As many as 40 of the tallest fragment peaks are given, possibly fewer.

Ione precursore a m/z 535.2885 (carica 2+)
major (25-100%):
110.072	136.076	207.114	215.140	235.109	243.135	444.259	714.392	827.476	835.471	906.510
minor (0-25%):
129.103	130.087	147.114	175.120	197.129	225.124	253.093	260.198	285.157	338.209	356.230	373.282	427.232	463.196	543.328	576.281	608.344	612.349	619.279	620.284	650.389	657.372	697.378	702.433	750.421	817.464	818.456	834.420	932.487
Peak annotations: 147.114 = y1, 260.198 = y2, 373.282 = y3, 650.389 = y5, 835.471 = y7, 906.510 = y8, 235.109 = b2, 129.103 = y1-H2O, 130.087 = y1-NH3, 207.114 = a2, 463.196 = int GQNY, 136.076 = immonium Y
First choice: YAGQNYIIK [almost certain]
PTMs: none
Precursor mass error: +1.9 ppm
Protein match: fructose-bisphosphate aldolase (fba, Q72A54)
Measured neutral mass: 1068.562 Da
Order not shown by the fragments: G3-Q4, N5-Y6
Likely also present: ELLGNVPATR (2+), giving 175.120 = y1, 243.135 = b2, 444.259 = y4, 543.328 = y5, 657.372 = y6, 714.392 = y7, 827.476 = y8

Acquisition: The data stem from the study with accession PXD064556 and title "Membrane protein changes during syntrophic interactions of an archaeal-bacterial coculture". The study's record names Nitratidesulfovibrio vulgaris str. Hildenborough and Methanococcus maripaludis S2. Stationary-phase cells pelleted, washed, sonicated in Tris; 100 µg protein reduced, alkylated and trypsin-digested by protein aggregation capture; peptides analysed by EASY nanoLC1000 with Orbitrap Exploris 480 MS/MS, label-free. Protease: trypsin. Spectra were acquired by HCD fragmentation; the instrument was Orbitrap Exploris 480.